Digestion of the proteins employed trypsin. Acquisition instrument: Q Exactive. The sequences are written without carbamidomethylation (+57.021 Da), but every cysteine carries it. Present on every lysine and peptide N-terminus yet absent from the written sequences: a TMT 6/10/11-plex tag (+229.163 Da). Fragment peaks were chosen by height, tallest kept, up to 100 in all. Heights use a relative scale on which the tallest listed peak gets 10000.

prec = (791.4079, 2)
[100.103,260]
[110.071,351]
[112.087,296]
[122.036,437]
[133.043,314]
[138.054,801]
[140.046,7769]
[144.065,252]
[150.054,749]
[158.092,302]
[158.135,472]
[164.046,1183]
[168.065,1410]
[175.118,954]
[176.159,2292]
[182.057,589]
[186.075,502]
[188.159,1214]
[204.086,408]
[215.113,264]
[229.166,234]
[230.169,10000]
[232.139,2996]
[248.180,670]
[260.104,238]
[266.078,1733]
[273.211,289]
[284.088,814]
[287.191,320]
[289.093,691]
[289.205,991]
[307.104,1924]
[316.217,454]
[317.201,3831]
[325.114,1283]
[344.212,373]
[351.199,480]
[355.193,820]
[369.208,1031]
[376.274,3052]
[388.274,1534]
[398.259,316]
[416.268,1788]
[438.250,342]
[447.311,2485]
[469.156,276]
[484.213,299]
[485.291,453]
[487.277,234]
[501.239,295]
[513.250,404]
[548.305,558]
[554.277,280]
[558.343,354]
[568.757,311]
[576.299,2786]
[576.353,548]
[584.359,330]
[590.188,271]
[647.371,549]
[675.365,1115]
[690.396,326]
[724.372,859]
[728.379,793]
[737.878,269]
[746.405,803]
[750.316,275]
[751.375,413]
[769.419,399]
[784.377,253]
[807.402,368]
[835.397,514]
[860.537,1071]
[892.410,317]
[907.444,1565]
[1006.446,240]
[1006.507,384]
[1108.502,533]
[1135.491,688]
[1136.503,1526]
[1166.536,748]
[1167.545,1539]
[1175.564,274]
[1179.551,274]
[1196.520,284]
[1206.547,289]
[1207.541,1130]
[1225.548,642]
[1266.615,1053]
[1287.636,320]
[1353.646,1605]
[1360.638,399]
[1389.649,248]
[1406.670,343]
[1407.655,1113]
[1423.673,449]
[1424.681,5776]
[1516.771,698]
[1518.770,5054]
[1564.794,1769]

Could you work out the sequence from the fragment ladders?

Taking the precursor at m/z 791.4079 with its charge of 2+, we get a neutral mass of 1580.801 Da.

y series | from C-terminus | start H2O + H+ (19.018):
y1 376.274: +357.256 = K(+229.16)
y2 447.311: +71.037 = A
y3 576.353: +129.042 = E
y4 690.396: +114.043 = N
y6 907.444: +217.048 = a gap that may be C(+57.02) + G (this step gives no order)
y7 1006.507: +99.063 = V
y8 1166.536: +160.029 = C(+57.02)
Last y ion to whole peptide (MH+): 415.27 = a gap that may be S + V, after taking off the terminal +229.16 (this step gives no order)

Stepping through the b ions from the N-terminus, beginning from a proton (1.007):
b1 317.201: +316.194 = S with the terminal +229.16
b2 416.268: +99.067 = V
b3 576.299: +160.031 = C(+57.02)
b4 675.365: +99.066 = V
b5 835.397: +160.032 = C(+57.02)
b6 892.410: +57.013 = G
b8 1135.491: +243.081 = a gap that may be D + Q, or E + N, or G + W (this step gives no order)
b9 1206.547: +71.056 = A
Gap between the last b ion and the whole peptide (MH+, less water): 357.25 = K(+229.16)

Record: peptide SVCVCGNEAK, matched; mass 1580.806 Da, calculated.

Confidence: 0.99
Fragment annotation: immonium C(cam) (133.043) | intact tag (230.169) | a(1)+ (289.205) | b(1)+ (317.201) | y(1)+ (376.274) | a(2)+ (388.274) | b(2)-H2O+ (398.259) | b(2)+ (416.268) | y(2)+ (447.311) | a(3)+ (548.305) | y(3)-H2O+ (558.343) | b(3)+ (576.299) | y(3)+ (576.353) | a(4)+ (647.371) | b(4)+ (675.365) | y(4)+ (690.396) | a(5)+ (807.402) | b(5)+ (835.397) | b(6)+ (892.410) | y(6)+ (907.444) | y(7)+ (1006.507) | b(8)+ (1135.491) | y(8)+ (1166.536) | b(9)+ (1206.547)